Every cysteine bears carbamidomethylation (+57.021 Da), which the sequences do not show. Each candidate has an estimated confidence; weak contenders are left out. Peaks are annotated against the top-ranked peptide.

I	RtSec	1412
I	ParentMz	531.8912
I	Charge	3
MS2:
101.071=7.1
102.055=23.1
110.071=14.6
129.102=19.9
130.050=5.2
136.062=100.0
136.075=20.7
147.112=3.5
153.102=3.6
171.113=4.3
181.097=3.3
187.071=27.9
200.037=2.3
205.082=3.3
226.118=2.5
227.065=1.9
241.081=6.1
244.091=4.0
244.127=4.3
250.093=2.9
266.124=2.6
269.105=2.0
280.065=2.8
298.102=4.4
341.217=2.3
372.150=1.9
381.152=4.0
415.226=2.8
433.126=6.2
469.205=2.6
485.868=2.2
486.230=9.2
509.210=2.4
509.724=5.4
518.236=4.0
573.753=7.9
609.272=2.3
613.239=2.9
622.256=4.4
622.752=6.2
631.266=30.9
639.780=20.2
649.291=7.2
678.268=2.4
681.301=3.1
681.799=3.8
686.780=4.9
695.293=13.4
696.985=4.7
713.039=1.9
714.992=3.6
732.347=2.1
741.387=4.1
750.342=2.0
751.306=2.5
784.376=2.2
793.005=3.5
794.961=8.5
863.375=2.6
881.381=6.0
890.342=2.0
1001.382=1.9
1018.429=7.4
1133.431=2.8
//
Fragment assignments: 205.082: y2 +EG; 244.127: b2 +KD; 486.230: b5 +QGG; 649.291: b6 +Y; 750.342: b7 +T; 881.381: b8 +M; 1018.429: b9 +H; 509.724: b9++; 573.753: b10++ +Q; 631.266: b11++ +D; 695.293: b12++ +Q; 187.071: y2-H2O; 226.118: b2-H2O; 469.205: b5-NH3; 863.375: b8-H2O; 622.256: b11-H2O++; 622.752: b11-NH3++; 686.780: b12-NH3++; 751.306: b13-NH3++; 372.150: int QDQ; 381.152: int HQD; 509.210: int HQDQ; 101.071: imm(Q); 102.055: imm(E); 110.071: imm(H); 136.075: imm(Y)
Candidate: KDQGGYTMHQDQEG [0.99]
Modified residues: none; Formula: C64H96N20O26S; Theoretical neutral mass: 1592.6525 Da; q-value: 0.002; Species: Homo sapiens; Observed mass: 1592.652 Da; Specificity: one end was not made by the enzyme; Order not fixed by the main ion series: K1-D2, Q3-G5, E13-G14

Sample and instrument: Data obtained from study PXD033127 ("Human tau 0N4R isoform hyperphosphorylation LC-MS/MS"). Organism: Homo sapiens. Experimental condition: material: recombinant tau 0N4R protein; genotype: wild type tau; treatment: PKA then SAPK4 phosphorylation. Proteins were subjected to digestion with trypsin. Recorded on Q Exactive.